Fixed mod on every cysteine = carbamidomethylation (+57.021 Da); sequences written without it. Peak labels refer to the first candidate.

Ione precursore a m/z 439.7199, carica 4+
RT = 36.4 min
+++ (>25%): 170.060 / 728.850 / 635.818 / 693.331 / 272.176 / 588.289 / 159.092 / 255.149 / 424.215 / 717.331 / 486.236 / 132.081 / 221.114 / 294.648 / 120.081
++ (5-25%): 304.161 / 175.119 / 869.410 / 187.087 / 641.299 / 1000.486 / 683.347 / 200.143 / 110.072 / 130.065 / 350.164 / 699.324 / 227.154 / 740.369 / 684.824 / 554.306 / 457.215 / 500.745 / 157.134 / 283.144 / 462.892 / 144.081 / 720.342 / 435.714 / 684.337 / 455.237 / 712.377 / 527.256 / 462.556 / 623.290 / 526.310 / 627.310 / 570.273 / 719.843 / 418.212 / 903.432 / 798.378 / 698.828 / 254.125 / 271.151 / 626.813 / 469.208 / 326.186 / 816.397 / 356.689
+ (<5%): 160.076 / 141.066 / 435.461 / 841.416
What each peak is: y1 at 175.119; y2 at 304.161; y3^2 at 221.114; y4 at 588.289; y4^2 at 294.648; y5 at 717.331; y6 at 816.397; y7 at 903.432; y8 at 1000.486; y8^2 at 500.745; y10^2 at 635.818; y10^3 at 424.215; y11^2 at 693.331; y11^3 at 462.556; y12^2 at 728.850; b4 at 486.236; y4-H2O at 570.273; y5-H2O at 699.324; y5-H2O^2 at 350.164; y10-H2O^2 at 626.813; y10-NH3^2 at 627.310; y11-NH3^2 at 684.824; y12-H2O^2 at 719.843; y12-NH3^2 at 720.342; b7-H2O^2 at 418.212; a2 at 272.176; prec-NH3^4 at 435.461; NR internal at 271.151; NRPS internal at 455.237; ADNR internal at 457.215; Imm-H at 110.072; Imm-F at 120.081; Imm-W at 159.092; prec-NH3^4 13C at 435.714; y11^3 13C at 462.892
Peptide call: WIADNRPSVEFHER
Estimated confidence: 99%
Mods: none
Precursor error: +0.9 ppm
Explained intensity: 66%
Cleavages seen: 11 of 13
Order taken from the database: W1-I2, N5-R6

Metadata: Organism(s): Homo sapiens. The method of fragmentation was HCD.